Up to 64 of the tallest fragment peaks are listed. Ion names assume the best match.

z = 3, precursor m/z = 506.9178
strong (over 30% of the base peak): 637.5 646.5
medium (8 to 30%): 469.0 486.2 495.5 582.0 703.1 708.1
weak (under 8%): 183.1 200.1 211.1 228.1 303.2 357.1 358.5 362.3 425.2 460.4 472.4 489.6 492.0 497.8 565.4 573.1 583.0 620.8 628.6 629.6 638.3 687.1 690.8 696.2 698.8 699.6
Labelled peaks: 200.1 is a2 | 228.1 is b2 | 303.2 is y6++ | 460.4 is y9++ | 469.0 is y13+++ | 472.4 is y5-H2O | 582.0 is y11++ | 637.5 is y12-H2O++ | 646.5 is y12++ | 687.1 is b13++ | 703.1 is y13++
Top candidate: NLENEGKEDKASGK
Confidence: 0.99
Not ruled out: n/a
PTMs: none
Source protein: UPF0337 protein SAV0840 (SAV0840, Q99VG5)
Taxon: Staphylococcus aureus
Observed mass: 1517.732 Da
Order not shown by the fragments: N4-E5, G6-E8, D9-G13

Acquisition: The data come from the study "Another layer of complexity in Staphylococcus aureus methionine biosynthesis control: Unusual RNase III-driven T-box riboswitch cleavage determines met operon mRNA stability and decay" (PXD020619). In terms of species, the sample is from Staphylococcus aureus subsp. aureus str. Newman. Recorded for this sample: strain: Newman; material: cells; medium: chemically defined medium without methionine; treatment: methionine addition after methionine deprivation; dose: 10 mM methionine. Protein digestion was performed with trypsin. The fragment scans are low resolution (about ±0.5 m/z).